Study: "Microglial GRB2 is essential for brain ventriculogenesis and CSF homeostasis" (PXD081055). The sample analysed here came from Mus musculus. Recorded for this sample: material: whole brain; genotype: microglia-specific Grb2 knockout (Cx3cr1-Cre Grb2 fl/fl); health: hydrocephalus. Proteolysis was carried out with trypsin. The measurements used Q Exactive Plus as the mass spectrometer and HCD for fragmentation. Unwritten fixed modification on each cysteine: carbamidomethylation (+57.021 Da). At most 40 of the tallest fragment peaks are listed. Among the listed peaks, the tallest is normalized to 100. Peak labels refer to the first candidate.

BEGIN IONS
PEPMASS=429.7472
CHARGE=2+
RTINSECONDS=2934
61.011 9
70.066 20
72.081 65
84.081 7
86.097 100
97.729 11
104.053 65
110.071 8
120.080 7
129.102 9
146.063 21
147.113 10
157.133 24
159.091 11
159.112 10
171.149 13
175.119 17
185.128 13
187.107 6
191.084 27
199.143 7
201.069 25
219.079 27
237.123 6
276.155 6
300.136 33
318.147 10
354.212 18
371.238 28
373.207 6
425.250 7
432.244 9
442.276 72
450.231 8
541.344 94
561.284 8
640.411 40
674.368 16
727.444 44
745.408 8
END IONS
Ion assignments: 175.119 [y1 +R], 371.238 [y3 +PV], 442.276 [y4 +A], 541.344 [y5 +V], 640.411 [y6 +V], 727.444 [y7 +S], 219.079 [b2 +MS], 318.147 [b3 +V], 354.212 [y3-17], 425.250 [y4-17], 201.069 [b2-18], 300.136 [b3-18], 191.084 [a2], 159.112 [int(SV-28)], 171.149 [int(VV-28)], 187.107 [int(SV)], 199.143 [int(VV)], 70.066 [immonium P], 72.081 [immonium V], 104.053 [immonium M]
First choice: MSVVAPVR
Conf.: confident
Modifications: none
Molecular formula: C37H67N11O10S
Monoisotopic mass: 857.4793 Da
Mass error: +0.6 ppm
Matched intensity: 68%
Bonds covered: 6 of 7
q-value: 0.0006
Taxon: Mus musculus
Measured neutral mass: 857.480 Da
Stretches of unproven order: P6-V7